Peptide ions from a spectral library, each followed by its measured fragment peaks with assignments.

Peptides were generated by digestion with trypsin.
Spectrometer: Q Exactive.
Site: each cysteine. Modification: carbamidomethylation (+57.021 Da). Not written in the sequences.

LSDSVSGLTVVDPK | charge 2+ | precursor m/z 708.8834
118.311 / 38
120.081 / 78
129.102 / 161 y1-18
147.113 / 153 y1
173.129 / 505 a2
175.119 / 70
177.678 / 35
183.113 / 54 b2-18
187.108 / 58 int. SV
201.124 / 437 b2
203.066 / 155 int. SD
215.140 / 45 int. LT
226.156 / 157 y2-18
244.165 / 999 y2
255.171 / 40
258.149 / 39
272.088 / 193 int. SDS-18
284.123 / 43
290.097 / 155 int. SDS
298.140 / 145 b3-18
304.163 / 47
316.150 / 228 b3
329.128 / 57
341.182 / 60 y3-18
343.159 / 44
357.124 / 44
359.192 / 235 y3
371.156 / 121
385.171 / 250 b4-18
403.183 / 167 b4
415.219 / 46
440.248 / 149 y4-18
441.256 / 40
456.248 / 54
458.261 / 259 y4
474.255 / 75
486.163 / 47
539.319 / 56 y5-18
557.328 / 155 y5
658.385 / 98 y6
672.357 / 177
687.365 / 54
771.455 / 73 y7
828.487 / 298 y8
829.478 / 127
875.443 / 124
915.518 / 777 y9
1004.484 / 143
1014.581 / 126 y10
1101.628 / 50 y11
1102.606 / 48
1153.470 / 42
1216.653 / 65 y12
1218.588 / 267
Match confidence: very high

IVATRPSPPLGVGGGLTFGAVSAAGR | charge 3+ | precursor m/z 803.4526
115.086 / 94
120.082 / 69 F immonium
136.075 / 95
175.118 / 135 y1
185.165 / 276 a2
213.159 / 262 b2
303.177 / 68 y3
342.999 / 73
403.726 / 73
461.249 / 120 y5
560.315 / 229 y6
631.353 / 137 y7
682.822 / 80
688.374 / 999 y8
725.430 / 218 b7
835.440 / 820 y9
936.487 / 807 y10
937.504 / 441
976.559 / 101
987.976 / 81
1033.597 / 95
1074.524 / 359
1089.633 / 310 b11
1098.599 / 94 y24(2+)
1161.694 / 106
1163.605 / 98 y13
1188.714 / 109 b12
1220.636 / 292 y14
1245.710 / 97
1359.778 / 108 b15
Match confidence: very high

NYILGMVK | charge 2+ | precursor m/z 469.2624
104.053 / 110 M immonium
107.049 / 12
110.071 / 16
120.081 / 37
129.102 / 202 y1-18
130.086 / 112 y1-17
136.076 / 593 Y immonium
146.060 / 159
147.113 / 248 y1
161.074 / 14 int. GM-28
175.119 / 22
185.165 / 60
188.070 / 45
189.069 / 69 int. GM
191.080 / 76
199.180 / 45 int. IL-28
203.122 / 14
205.097 / 34
213.160 / 65
216.066 / 17
226.119 / 40
227.175 / 56 int. IL
228.171 / 60 y2-18
229.946 / 14
233.092 / 213
233.128 / 47
234.145 / 13
246.181 / 245 y2
249.160 / 92 int. YI-28
250.118 / 999 a2
257.131 / 43
261.086 / 69 b2-17
277.154 / 17 int. YI
278.113 / 194 b2
284.196 / 165 int. ILG
287.138 / 52
288.138 / 41 int. GMV
302.153 / 201 int. LGM
306.694 / 44
329.148 / 139
331.197 / 52
332.160 / 39
339.240 / 73
346.175 / 19
357.145 / 64
373.229 / 103
374.169 / 11 b3-17
377.222 / 57 y3
387.241 / 62
391.197 / 125 b3
399.210 / 12
400.223 / 36
401.222 / 138 int. LGMV
415.238 / 68 int. ILGM
417.232 / 15
434.243 / 438 y4
452.236 / 64
475.251 / 17
486.312 / 17
514.310 / 15
527.251 / 20
547.327 / 753 y5
557.312 / 62
612.384 / 108
625.375 / 13
660.283 / 18
660.411 / 510 y6
670.385 / 18
725.463 / 19
823.474 / 42 y7
824.467 / 15
833.461 / 111
Match confidence: very high